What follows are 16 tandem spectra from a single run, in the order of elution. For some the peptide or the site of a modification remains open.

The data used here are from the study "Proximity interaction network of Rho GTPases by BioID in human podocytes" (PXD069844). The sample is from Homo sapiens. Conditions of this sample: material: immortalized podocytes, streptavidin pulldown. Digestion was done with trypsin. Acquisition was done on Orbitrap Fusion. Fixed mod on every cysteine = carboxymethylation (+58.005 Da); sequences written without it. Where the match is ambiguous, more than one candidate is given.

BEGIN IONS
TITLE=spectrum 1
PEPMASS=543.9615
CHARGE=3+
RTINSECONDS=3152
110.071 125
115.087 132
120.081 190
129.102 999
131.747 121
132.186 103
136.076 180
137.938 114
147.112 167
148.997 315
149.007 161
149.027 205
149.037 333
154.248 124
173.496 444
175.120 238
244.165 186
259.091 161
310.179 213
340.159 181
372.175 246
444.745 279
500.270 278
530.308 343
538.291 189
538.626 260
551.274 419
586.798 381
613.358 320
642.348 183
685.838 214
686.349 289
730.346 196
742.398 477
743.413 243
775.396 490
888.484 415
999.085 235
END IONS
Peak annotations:
- y1, 147.112
- y6, 775.396
- y7, 888.484
- y7++, 444.745
- b4, 500.270
- b5, 613.358
- b6, 742.398
- y1-H2O, 129.102
- y11-H2O++, 685.838
- p-NH3+++, 538.291
- internal LEE, 372.175
- p-NH3+++ 13C, 538.626
Putative peptide: KLEELELDEQQKK - 0.90
Calculated monoisotopic mass: 1628.8621 Da; Protein: Dual specificity mitogen-activated protein kinase kinase 2 (MAP2K2, P36507); Organism: Homo sapiens

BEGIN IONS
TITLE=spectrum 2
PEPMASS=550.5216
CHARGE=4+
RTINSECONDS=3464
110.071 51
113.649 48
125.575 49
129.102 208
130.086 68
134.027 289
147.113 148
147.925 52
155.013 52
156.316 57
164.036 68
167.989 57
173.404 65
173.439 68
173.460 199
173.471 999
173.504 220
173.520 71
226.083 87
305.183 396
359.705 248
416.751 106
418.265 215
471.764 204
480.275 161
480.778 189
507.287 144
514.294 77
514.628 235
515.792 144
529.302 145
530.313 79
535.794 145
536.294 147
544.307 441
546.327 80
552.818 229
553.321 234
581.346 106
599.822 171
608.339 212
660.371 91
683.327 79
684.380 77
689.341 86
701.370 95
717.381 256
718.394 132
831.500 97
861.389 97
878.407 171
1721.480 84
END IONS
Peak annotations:
- y1, 147.113
- y3, 305.183
- y4, 418.265
- y5, 546.327
- y6, 660.371
- y8, 878.407
- y1-H2O, 129.102
- y1-NH3, 130.086
- y5-NH3, 529.302
- y8-NH3, 861.389
- Imm-H, 110.071
Putative peptide: (+42.01)-M(+15.99)REIVHIQAGQCGNQIGTK - 0.90
Calculated monoisotopic mass: 2198.0572 Da; Protein: Tubulin beta-6 chain (TUBB6, Q9BUF5); Organism: Homo sapiens

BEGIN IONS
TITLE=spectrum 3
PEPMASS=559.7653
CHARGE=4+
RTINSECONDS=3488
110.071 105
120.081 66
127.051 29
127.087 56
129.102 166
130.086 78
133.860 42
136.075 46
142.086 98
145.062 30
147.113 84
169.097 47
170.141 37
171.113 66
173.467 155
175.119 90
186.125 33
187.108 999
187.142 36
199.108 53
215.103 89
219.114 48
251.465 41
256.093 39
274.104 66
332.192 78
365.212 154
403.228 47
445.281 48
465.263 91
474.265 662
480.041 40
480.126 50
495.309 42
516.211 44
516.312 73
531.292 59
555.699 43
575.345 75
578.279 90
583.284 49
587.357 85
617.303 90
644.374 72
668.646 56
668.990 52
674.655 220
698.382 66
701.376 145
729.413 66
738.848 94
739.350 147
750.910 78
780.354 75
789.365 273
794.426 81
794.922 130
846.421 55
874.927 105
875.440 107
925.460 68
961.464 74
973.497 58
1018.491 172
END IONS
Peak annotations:
- y1, 147.113
- y3, 332.192
- y4, 445.281
- y5, 516.312
- y6, 587.357
- y9, 973.497
- y13++, 701.376
- y14++, 750.910
- y15++, 794.426
- y16++, 874.927
- y17++, 925.460
- y17+++, 617.303
- y19+++, 674.655
- b2, 215.103
- y1-H2O, 129.102
- y1-NH3, 130.086
- y7-NH3, 698.382
- a2, 187.108
- internal GDT-H2O, 256.093
- internal GDT, 274.104
- y15++ 13C, 794.922
Putative peptide: DVGDTCSVGKKDEEQAALGQK - 0.99
Calculated monoisotopic mass: 2235.0325 Da; Protein: Lysine-rich nucleolar protein 1 (KNOP1, Q1ED39); Organism: Homo sapiens

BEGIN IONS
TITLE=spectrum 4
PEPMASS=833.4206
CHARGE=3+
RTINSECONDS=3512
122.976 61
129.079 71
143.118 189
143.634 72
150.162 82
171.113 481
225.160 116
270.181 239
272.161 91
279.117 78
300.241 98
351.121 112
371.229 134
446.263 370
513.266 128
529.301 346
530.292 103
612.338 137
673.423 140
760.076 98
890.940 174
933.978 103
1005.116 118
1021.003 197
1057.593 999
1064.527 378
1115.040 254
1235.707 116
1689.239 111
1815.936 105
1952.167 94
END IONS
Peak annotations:
- y4, 446.263
- y6, 673.423
- y10, 1057.593
- y10++, 529.301
- y19++, 933.978
- y21++, 1021.003
- y22++, 1064.527
- y23++, 1115.040
- b2, 171.113
- b3, 270.181
- b4, 371.229
- a2, 143.118
- internal AVT, 272.161
- internal PSAEK, 513.266
- internal PSAEKV, 612.338
Putative peptide: VAVTSSSSSSSSSSSIPSAEKVPTTK - 0.90
Calculated monoisotopic mass: 2497.2395 Da; Protein: Myosin phosphatase Rho-interacting protein (MPRIP, Q6WCQ1); Organism: Homo sapiens

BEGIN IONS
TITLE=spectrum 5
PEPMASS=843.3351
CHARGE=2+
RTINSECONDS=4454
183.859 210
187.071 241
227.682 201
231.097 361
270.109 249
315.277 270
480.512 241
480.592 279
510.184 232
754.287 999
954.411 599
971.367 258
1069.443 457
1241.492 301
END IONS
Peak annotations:
- y6, 754.287
- y8, 954.411
- y9, 1069.443
- y11, 1241.492
- a2, 231.097
- internal EG, 187.071
Putative peptide: EEGETADTVGCCSLR - 0.90
Calculated monoisotopic mass: 1684.6556 Da; Protein: DNA topoisomerase 1 (TOP1, P11387); Organism: Homo sapiens

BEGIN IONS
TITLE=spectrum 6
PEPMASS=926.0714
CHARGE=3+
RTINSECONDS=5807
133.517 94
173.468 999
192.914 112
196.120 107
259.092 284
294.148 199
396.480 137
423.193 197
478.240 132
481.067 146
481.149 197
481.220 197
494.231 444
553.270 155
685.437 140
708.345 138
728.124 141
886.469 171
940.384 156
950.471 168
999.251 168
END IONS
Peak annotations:
- y2, 294.148
- y3, 423.193
- y4, 494.231
- y8, 950.471
- b5, 553.270
- b8, 940.384
- y8-CH4SO, 886.469
Putative peptide: (-17.03)-QPSKEEEEEEEEEQLNQTLAEM(+15.99)K - 0.90
Calculated monoisotopic mass: 2775.1916 Da; Protein: pre-rRNA 2'-O-ribose RNA methyltransferase FTSJ3 (FTSJ3, Q8IY81); Organism: Homo sapiens

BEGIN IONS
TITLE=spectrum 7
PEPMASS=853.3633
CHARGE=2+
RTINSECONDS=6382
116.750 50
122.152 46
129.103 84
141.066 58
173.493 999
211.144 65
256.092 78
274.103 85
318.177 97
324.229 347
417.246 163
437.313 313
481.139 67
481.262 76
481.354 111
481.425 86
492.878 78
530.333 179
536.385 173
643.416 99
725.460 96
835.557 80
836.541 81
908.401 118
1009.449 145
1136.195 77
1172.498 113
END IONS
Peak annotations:
- y7, 908.401
- y8, 1009.449
- y9, 1172.498
- b3, 274.103
- b2-H2O, 141.066
- b3-H2O, 256.092
Putative peptide: GTDIM(+15.99)YTGTLDCWR - 0.90
Calculated monoisotopic mass: 1704.7124 Da; Protein: ADP/ATP translocase 2 (SLC25A5, P05141); Organism: Homo sapiens

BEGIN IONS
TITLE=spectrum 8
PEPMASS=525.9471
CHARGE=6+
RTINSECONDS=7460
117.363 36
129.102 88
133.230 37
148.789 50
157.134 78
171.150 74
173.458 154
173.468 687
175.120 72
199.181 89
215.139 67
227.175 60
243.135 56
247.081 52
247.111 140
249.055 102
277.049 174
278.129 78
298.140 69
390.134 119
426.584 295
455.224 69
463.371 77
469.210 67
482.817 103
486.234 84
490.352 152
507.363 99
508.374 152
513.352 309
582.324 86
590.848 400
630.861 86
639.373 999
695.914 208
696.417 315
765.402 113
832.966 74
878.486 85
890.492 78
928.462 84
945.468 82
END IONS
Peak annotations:
- y1, 175.120
- y4, 513.352
- y10++, 590.848
- y11++, 639.373
- y11+++, 426.584
- y12++, 695.914
- y14++, 832.966
- b5, 486.234
- b10, 945.468
- y11-NH3++, 630.861
- b5-NH3, 469.210
- b6-H2O++, 278.129
- b18-H2O++, 928.462
- internal LL-CO, 199.181
- internal TL, 215.139
- internal LL, 227.175
- internal LE, 243.135
- internal DC-CO, 249.055
- internal DC, 277.049
- internal LDC, 390.134
- y12++ 13C, 696.417
Putative peptide: KDGNASGTTLLEALDCILPPTRPTDKPLR - 0.90
Calculated monoisotopic mass: 3149.6391 Da

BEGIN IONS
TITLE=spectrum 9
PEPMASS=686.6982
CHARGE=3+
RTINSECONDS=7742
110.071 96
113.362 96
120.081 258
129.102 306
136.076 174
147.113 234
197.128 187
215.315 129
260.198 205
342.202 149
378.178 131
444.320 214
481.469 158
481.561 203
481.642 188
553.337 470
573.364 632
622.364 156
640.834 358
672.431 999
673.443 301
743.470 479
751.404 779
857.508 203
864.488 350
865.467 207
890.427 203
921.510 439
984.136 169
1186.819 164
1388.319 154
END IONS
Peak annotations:
- y1, 147.113
- y2, 260.198
- y4, 444.320
- y5, 573.364
- y7, 743.470
- y8, 857.508
- y14++, 751.404
- y1-H2O, 129.102
Putative peptide: IEDAKESQRSGNVAELALK - 0.85
Calculated monoisotopic mass: 2057.0753 Da; Protein: Nuclear autoantigenic sperm protein (NASP, P49321); Organism: Homo sapiens

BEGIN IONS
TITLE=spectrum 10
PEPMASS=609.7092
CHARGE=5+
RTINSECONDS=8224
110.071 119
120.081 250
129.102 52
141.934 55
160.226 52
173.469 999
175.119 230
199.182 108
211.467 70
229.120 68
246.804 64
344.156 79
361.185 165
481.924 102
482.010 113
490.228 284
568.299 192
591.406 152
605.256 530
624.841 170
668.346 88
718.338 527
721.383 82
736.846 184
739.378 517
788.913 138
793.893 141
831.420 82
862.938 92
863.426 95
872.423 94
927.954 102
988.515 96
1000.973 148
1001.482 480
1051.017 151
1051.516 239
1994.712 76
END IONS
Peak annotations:
- y1, 175.119
- y3, 361.185
- y4, 490.228
- y5, 605.256
- y6, 718.338
- y7, 831.420
- b12++, 736.846
- b17++, 1001.482
- b18++, 1051.017
- y3-NH3, 344.156
- y13-H2O++, 721.383
- b16-H2O++, 927.954
- a2, 199.182
- internal ID, 229.120
- Imm-H, 110.071
- Imm-F, 120.081
- b18++ 13C, 1051.516
Putative peptide: LIDHLHNCPSFHLSSIEVLILDEADR - 0.90
Calculated monoisotopic mass: 3043.5073 Da; Protein: Probable ATP-dependent RNA helicase DDX27 (DDX27, Q96GQ7); Organism: Homo sapiens

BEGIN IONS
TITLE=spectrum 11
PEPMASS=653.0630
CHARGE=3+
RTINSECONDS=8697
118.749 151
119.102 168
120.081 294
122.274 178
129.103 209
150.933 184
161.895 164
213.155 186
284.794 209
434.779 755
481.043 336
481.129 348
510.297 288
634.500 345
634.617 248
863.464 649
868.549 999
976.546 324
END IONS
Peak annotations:
- y8, 868.549
- y8++, 434.779
- b9, 863.464
- b10, 976.546
- y1-H2O, 129.103
- Imm-F, 120.081
Putative peptide: TGSGKTLAFLIPAVELIVK - 0.60

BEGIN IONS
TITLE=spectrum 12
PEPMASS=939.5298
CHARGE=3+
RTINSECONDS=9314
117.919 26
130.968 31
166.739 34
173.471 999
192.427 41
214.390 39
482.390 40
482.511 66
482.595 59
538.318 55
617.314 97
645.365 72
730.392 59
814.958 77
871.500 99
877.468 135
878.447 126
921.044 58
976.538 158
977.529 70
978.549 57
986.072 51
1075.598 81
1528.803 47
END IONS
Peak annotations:
- y5, 617.314
- y6, 730.392
- y7, 877.468
- y8, 976.538
- y9, 1075.598
- b10++, 538.318
- b12++, 645.365
- b15++, 814.958
- b16++, 871.500
- b17++, 921.044
Putative peptide: KAQLVVIAHDVDPIELVVFLPALCR - 0.90
Calculated monoisotopic mass: 2815.5670 Da; Protein: Large ribosomal subunit protein eL8 (RPL7A, P62424); Organism: Homo sapiens

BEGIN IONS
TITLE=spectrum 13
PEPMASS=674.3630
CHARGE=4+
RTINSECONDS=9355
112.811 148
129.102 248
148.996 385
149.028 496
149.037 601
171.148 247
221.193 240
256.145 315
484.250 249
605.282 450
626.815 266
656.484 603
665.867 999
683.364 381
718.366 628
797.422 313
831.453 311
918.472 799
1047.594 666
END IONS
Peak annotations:
- y5, 605.282
- y6, 718.366
- y7, 831.453
- y8, 918.472
- b11++, 626.815
- b12++, 683.364
- y1-H2O, 129.102
Putative peptide: LKFSADKVDTM(+15.99)IVQAISLLDDLDK - 0.90
Calculated monoisotopic mass: 2693.4197 Da; Protein: Nucleolar protein 58 (NOP58, Q9Y2X3); Organism: Homo sapiens

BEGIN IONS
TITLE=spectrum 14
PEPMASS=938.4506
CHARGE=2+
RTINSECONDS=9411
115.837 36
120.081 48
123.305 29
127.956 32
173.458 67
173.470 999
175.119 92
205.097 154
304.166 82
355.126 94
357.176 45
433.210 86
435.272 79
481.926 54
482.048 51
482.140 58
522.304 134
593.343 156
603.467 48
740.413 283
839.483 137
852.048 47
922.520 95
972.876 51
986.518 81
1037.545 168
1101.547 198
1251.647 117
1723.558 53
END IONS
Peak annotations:
- y1, 175.119
- y3, 435.272
- y4, 522.304
- y5, 593.343
- y6, 740.413
- y7, 839.483
- y8, 986.518
- y9, 1101.547
- b2, 205.097
- b3, 304.166
- b4, 433.210
- y8-CH4SO, 922.520
- y9-CH4SO, 1037.545
- y11-CH4SO, 1251.647
- internal VEQ, 357.176
- Imm-F, 120.081
Putative peptide: FGVEQDVDM(+15.99)VFASFIR - 0.99
Calculated monoisotopic mass: 1874.8873 Da; Protein: Pyruvate kinase PKM (PKM, P14618); Organism: Homo sapiens

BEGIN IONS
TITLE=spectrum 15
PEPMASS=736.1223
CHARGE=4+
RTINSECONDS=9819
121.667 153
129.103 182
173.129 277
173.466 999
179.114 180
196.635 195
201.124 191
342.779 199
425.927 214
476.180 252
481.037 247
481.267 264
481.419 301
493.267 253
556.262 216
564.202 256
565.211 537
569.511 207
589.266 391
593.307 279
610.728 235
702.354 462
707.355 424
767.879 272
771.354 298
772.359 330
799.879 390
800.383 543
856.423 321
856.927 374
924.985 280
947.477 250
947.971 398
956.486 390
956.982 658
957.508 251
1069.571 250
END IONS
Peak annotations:
- y4, 556.262
- y6, 771.354
- y13++, 799.879
- y14++, 856.423
- y16++, 956.486
- b4, 476.180
- b5, 589.266
- b6, 702.354
- y5-CH4SO, 593.307
- y6-CH4SO, 707.355
- y13-CH4SO++, 767.879
- y16-H2O++, 947.477
- y16-NH3++, 947.971
- y13++ 13C, 800.383
- y14++ 13C, 856.927
- y16++ 13C, 956.982
Putative peptide: VDNM(+15.99)IIQSISLLDQLDKDINTFSM(+15.99)R - 0.90
Calculated monoisotopic mass: 2940.4573 Da; Protein: Nucleolar protein 56 (NOP56, O00567); Organism: Homo sapiens

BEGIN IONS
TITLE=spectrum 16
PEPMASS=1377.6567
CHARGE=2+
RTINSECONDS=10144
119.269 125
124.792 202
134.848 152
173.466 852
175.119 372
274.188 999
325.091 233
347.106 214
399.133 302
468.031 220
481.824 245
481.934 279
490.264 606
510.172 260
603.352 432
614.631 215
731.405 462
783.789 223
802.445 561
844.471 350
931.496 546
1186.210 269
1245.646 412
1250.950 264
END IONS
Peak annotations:
- y1, 175.119
- y2, 274.188
- y4, 490.264
- y5, 603.352
- y6, 731.405
- y7, 802.445
- y8, 931.496
- y11, 1245.646
- b2, 325.091
- b4, 510.172
- internal CGQ, 347.106
Putative peptide: YCGQLQM(+15.99)IQEQISNLEAQITDVR - 0.90
Calculated monoisotopic mass: 2753.3000 Da; Protein: Keratin, type I cytoskeletal 9 (KRT9, P35527); Organism: Homo sapiens